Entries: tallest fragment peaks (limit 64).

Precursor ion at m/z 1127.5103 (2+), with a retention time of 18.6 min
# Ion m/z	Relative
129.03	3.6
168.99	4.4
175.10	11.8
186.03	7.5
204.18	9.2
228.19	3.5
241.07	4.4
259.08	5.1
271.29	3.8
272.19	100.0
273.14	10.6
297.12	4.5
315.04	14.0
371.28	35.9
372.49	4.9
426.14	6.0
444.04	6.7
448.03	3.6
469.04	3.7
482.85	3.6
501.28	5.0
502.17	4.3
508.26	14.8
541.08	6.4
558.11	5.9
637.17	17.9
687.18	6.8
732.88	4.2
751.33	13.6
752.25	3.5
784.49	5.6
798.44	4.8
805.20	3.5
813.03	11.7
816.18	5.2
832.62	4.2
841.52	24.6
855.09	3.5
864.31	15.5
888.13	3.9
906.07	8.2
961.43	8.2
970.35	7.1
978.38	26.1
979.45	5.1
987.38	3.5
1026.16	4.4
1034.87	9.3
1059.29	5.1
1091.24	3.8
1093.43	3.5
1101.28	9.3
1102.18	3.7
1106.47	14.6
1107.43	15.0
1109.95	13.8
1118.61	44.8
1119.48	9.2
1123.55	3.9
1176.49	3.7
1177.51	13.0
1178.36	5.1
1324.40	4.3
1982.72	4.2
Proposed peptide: GQEEEGGEGGFAQNLNEHVPR (confidence 0.99)
Mods: none | Molecular formula: C93H140N30O36 | Intensity explained: 72% | Bonds covered: 17 of 20 | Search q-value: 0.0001
Assignments: 175.10 (y1 +R), 272.19 (y2 +P), 371.28 (y3 +V), 508.26 (y4 +H), 637.17 (y5 +E), 751.33 (y6 +N), 864.31 (y7 +L), 978.38 (y8 +N), 1106.47 (y9 +Q), 1177.51 (y10 +A), 784.49 (y14++), 813.03 (y15++ +G), 841.52 (y16++ +G), 906.07 (y17++ +E), 970.35 (y18++ +E), 1034.87 (y19++ +E), 186.03 (b2 +GQ), 315.04 (b3 +E), 444.04 (b4 +E), 687.18 (b7 +EGG), 816.18 (b8 +E), 1982.72 (b19), 961.43 (y8-NH3), 168.99 (b2-NH3), 297.12 (b3-H2O), 426.14 (b4-H2O), 855.09 (b9-H2O), 1059.29 (b11-H2O), 1118.61 (prec-H2O++), 752.25 (y6 M+1), 979.45 (y8 M+1), 1178.36 (y10 M+1)

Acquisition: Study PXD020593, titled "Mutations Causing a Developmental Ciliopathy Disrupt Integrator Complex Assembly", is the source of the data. The study covers Drosophila melanogaster and Homo sapiens. Sample details: strain: S2. Enzyme used for proteolysis: trypsin. Mass spectrometer used: Orbitrap Fusion. Fragment m/z values are accurate only to about 0.5.